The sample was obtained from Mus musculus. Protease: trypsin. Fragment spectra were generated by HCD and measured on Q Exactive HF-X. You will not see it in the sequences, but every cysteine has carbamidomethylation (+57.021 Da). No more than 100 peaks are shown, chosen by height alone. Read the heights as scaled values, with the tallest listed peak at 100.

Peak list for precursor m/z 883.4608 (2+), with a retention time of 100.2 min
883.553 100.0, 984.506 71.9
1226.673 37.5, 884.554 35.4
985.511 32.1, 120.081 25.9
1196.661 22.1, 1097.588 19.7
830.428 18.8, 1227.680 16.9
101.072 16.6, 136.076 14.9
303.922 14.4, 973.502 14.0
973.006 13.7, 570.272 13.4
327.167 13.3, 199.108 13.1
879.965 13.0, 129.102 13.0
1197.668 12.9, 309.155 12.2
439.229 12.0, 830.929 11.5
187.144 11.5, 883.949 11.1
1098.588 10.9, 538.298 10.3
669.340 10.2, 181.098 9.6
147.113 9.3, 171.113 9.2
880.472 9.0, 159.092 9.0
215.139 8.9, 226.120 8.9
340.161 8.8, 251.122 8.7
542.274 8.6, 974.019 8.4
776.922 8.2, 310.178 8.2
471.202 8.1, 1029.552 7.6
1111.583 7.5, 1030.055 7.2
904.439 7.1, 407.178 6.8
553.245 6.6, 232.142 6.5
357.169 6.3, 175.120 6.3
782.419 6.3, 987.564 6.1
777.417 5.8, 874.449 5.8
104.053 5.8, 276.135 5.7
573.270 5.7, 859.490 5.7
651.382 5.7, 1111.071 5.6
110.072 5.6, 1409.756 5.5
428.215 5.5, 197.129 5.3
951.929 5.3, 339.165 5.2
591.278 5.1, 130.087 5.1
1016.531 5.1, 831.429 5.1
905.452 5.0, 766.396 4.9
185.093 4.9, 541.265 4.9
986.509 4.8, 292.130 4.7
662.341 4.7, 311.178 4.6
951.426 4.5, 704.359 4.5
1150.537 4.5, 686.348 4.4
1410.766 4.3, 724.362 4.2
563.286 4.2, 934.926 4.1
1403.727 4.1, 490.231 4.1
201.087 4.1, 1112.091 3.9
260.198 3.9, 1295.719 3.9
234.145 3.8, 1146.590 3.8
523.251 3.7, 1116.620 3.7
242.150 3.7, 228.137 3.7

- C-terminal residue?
  Arginine [R].

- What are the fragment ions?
  y1 +R: 175.120
y5: 662.341
y7 +PA: 830.428
y9 +PG: 984.506
y10 +L: 1097.588
y11 +V: 1196.661
y12 +V: 1295.719
y13 +N: 1409.756
b4: 471.202
b5 +V: 570.272
b6 +V: 669.340
b7 +L: 782.419
b5-NH3: 553.245
b10-NH3: 1016.531
a5: 542.274
prec-H2O^2+: 874.449
int(GPA): 226.120
int(PQN): 340.161
int(PQNV): 439.229
int(PQNVV): 538.298
int(PQNVVL): 651.382
immonium Q: 101.072
immonium M: 104.053
immonium F: 120.081
immonium W: 159.092
y7 isotope: 831.429
y9 isotope: 985.511
y9 2nd isotope: 986.509
y10 isotope: 1098.588
y11 isotope: 1197.668
y13 isotope: 1410.766

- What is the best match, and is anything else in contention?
  MPQNVVLPGPAPWGFR
Match confidence: strong

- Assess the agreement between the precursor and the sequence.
  Theory gives m/z 883.4640; the error is then -3.6 ppm.

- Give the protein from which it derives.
  PDZ and LIM domain protein 3 (Pdlim3, O70209), residues 1 to 16.

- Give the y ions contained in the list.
  y1, y5, y7, y9, y10, y11, y12 and y13.

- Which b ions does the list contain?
  b4, b5, b6 and b7.